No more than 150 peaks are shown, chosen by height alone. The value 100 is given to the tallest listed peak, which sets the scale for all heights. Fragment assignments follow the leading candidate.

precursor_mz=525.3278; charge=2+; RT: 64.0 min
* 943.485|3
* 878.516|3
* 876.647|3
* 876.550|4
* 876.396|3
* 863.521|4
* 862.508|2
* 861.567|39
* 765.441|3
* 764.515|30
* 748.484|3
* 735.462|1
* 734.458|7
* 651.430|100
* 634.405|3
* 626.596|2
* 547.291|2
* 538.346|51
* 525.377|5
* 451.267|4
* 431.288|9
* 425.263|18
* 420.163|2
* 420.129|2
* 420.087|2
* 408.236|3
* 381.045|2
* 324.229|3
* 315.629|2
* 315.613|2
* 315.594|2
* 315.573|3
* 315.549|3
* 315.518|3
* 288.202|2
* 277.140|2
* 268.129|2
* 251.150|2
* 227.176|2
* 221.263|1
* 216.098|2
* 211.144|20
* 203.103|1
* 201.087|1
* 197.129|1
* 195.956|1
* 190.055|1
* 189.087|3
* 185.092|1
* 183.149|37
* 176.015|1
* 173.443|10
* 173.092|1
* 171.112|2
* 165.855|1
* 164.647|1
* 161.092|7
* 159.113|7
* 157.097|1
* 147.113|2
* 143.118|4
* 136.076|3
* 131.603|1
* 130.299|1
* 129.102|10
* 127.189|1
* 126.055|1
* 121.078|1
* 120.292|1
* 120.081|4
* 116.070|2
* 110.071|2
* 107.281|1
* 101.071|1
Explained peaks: 288.202 [y2]; 425.263 [y3]; 538.346 [y4]; 651.430 [y5]; 764.515 [y6]; 861.567 [y7]; 431.288 [y7^2]; 189.087 [b2]; 408.236 [y3-NH3]; 634.405 [y5-NH3]; 268.129 [b3-H2O]; 451.267 [b8-NH3^2]; 161.092 [a2]; 157.097 [internal SP-CO]; 183.149 [internal PI-CO]; 185.092 [internal SP]; 211.144 [internal PI]; 227.176 [internal II]; 251.150 [internal IH]; 324.229 [internal PII]; 110.071 [imm. H]
Putative peptide: TSPIIIHRL [99%]
PTMs: none
Elemental formula: C48H84N14O12
Calculated mass: 1048.6393 Da
Intensity explained: 72%
Bonds covered: 6 of 8
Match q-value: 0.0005
Protein match: Origin recognition complex subunit 3 (ORC3, Q9UBD5)
Organism: Homo sapiens
Stretches of unproven order: T1-S2, R8-L9

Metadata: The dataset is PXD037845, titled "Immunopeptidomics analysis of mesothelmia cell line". The sample was obtained from Homo sapiens. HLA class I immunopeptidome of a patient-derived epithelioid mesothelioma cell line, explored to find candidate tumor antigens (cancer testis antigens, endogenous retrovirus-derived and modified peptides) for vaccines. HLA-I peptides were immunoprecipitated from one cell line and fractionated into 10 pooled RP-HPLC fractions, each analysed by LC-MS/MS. The experiment did not involve protease digestion of the sample. Data acquired on Orbitrap Fusion.